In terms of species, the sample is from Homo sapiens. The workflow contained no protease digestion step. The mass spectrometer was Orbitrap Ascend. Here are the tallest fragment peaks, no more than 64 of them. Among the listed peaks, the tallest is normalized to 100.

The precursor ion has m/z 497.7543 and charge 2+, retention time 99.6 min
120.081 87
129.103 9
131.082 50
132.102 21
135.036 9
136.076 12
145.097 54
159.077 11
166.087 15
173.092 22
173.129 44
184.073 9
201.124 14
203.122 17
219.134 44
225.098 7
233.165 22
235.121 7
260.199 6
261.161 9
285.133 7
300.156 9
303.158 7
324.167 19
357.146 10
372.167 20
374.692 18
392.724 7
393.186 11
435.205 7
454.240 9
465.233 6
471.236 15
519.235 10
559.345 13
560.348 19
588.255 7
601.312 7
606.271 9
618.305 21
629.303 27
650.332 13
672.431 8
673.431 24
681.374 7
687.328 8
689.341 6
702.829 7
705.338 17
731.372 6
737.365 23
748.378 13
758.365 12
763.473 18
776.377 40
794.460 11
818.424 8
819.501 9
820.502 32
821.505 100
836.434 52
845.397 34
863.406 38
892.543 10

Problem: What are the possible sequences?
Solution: SAVSHFFSL
Confidence: 99%

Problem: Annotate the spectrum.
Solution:
| m/z | ion |
|---|---|
| 120.08 | immonium F |
| 131.08 | a(2) |
| 132.10 | y(1) |
| 159.08 | b(2) |
| 201.12 | y(2)-H2O |
| 219.13 | y(2) |
| 324.17 | internal VSH |
| 372.17 | internal SHF |
| 454.24 | y(8)^2 |
| 471.24 | internal VSHF |
| 519.24 | internal SHFF |
| 601.31 | a(6) |
| 629.30 | b(6) |
| 650.33 | y(5) |
| 737.37 | y(6) |
| 748.38 | a(7) |
| 758.37 | b(7)-H2O |
| 776.38 | b(7) |
| 818.42 | y(7)-H2O |
| 836.43 | y(7) |
| 845.40 | b(8)-H2O |
| 863.41 | b(8) |

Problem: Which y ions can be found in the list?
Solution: y1, y2, y5, y6, y7 and y8.

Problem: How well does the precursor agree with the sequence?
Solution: Taking 497.7533 as the calculated m/z, the error equals +2.1 ppm.

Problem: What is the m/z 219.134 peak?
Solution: m/z 219.134: y(2), the last 2 residues (SL), charge 1+.